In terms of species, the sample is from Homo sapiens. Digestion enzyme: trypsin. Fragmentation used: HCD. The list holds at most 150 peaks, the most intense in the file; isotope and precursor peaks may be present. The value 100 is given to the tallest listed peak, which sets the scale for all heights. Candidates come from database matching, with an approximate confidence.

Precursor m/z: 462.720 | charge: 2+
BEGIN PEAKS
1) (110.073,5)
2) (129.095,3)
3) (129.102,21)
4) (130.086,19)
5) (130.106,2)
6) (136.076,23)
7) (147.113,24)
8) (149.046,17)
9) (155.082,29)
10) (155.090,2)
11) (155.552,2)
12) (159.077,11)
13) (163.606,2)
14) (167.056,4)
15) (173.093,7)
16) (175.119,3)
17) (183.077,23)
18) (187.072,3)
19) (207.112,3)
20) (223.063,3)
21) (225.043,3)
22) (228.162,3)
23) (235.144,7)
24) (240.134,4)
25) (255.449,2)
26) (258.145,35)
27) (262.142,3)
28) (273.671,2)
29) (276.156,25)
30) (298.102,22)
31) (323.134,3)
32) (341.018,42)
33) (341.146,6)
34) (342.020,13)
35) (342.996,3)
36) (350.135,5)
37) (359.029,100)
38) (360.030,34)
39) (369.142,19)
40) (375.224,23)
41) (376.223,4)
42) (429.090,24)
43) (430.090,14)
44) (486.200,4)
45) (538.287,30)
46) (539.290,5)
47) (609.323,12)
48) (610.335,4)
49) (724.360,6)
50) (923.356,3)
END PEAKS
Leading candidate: Q(+0.98)ADAYVEK (confident)
Modifications: deamidation on Q1; Molecular formula: C40H61N9O16; Monoisotopic mass: 923.4236 Da; Share of listed intensity explained: 47%; Protein's organism: Homo sapiens
Assignments: 129.10 [y1-H2O]; 130.09 [y1-NH3]; 130.11 [y1-H2O isotope]; 136.08 [imm Y]; 147.11 [y1]; 159.08 [AD-CO internal]; 173.09 [a2]; 183.08 [b2-H2O]; 187.07 [AD internal]; 258.15 [y2-H2O]; 276.16 [y2]; 298.10 [b3-H2O]; 350.14 [DAY internal]; 369.14 [b4-H2O]; 375.22 [y3]; 376.22 [y3 isotope]; 538.29 [y4]; 539.29 [y4 isotope]; 609.32 [y5]